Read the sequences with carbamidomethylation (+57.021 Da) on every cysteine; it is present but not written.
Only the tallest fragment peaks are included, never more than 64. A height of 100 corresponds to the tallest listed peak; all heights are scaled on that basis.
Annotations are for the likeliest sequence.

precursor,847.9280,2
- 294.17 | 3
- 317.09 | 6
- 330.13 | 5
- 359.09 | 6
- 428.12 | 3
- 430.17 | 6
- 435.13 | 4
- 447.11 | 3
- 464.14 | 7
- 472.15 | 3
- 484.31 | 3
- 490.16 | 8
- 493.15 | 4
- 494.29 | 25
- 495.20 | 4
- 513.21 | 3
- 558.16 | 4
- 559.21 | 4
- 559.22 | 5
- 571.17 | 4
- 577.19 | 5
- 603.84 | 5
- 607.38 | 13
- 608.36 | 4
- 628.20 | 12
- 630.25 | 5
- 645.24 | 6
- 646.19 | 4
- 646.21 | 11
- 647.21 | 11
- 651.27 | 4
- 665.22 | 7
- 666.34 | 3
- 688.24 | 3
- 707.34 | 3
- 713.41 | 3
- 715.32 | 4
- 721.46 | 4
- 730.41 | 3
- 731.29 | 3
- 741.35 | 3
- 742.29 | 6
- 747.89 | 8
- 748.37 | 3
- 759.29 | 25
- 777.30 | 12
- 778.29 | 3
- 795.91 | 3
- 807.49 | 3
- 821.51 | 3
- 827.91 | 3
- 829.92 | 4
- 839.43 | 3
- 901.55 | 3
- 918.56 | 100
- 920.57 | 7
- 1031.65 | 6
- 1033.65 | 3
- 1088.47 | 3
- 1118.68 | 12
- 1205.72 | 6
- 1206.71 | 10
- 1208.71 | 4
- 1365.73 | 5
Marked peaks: y4 at 494.29; y5 +L at 607.38; y7 +TL at 821.51; y8 +P at 918.56; y9 +I at 1031.65; y10 +S at 1118.68; y11 +S at 1205.72; y12 +C at 1365.73; y13^2 +E at 747.89; b3 +AEE at 330.13; b4 +C at 490.16; b5 +S at 577.19; b7 +SI at 777.30; b10 +PTL at 1088.47; b4-H2O at 472.15; b6-H2O at 646.21; b7-H2O at 759.29; p-NH3^2 at 839.43
Plausible peptides:
#1 AEECSSIPTLLSLFK	near certain
Modifications: only the fixed ones
Molecular formula: C75H123N17O25S
Monoisotopic mass: 1693.8597 Da
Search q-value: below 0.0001
Observed mass: 1693.841 Da

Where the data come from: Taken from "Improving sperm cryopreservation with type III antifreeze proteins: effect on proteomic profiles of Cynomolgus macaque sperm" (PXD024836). Sample conditions: organism: Macaca fascicularis; material: sperm. The protein sample was treated with trypsin for digestion. Source instrument: timsTOF Pro.